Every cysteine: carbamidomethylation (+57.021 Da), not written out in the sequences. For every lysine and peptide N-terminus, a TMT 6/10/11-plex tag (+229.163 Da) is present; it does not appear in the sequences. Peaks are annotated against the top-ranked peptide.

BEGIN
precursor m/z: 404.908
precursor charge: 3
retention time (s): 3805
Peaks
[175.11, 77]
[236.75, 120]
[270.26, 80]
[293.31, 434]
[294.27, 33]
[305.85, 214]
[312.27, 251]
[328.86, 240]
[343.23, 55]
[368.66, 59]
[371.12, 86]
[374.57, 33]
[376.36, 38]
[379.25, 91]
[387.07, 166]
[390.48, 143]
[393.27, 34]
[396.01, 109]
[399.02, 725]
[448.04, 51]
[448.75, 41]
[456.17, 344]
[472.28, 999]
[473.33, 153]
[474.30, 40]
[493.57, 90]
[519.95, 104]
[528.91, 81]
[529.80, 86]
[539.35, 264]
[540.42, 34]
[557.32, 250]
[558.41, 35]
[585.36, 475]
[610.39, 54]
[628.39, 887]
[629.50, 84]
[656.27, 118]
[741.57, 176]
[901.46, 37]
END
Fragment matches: {"y1": 175.11, "y2": 312.27, "y3": 472.28, "y3^2": 236.75, "y4": 585.36, "y4^2": 293.31, "y5": 656.27, "y5^2": 328.86, "y6^2": 379.25, "b1": 343.23, "b2": 456.17, "b3": 557.32, "b4": 628.39, "b5": 741.57, "b6": 901.46, "b7^2": 519.95, "b3-H2O": 539.35, "b4-H2O": 610.39, "b4-H2O^2": 305.85, "b5^2 or y6-NH3^2": 371.12, "precursor-H2O^3": 399.02, "y3 iso1": 473.33, "b3-H2O iso1": 540.42, "b3 iso1": 558.41, "b4 iso1": 629.50}
Possible sequences:
#1 ILTALCHR, almost certain, 99%
PTMs: only the fixed ones
Elemental formula: C50[13C]4H94N15[15N]O13S
Monoisotopic mass: 1211.7012 Da
Explained intensity: 85%
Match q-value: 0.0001

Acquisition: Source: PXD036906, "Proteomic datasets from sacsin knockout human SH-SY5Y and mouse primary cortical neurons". This one is from Mus musculus. The digestion used trypsin. The fragmentation method was CID. The fragment scans are low resolution (about ±0.5 m/z).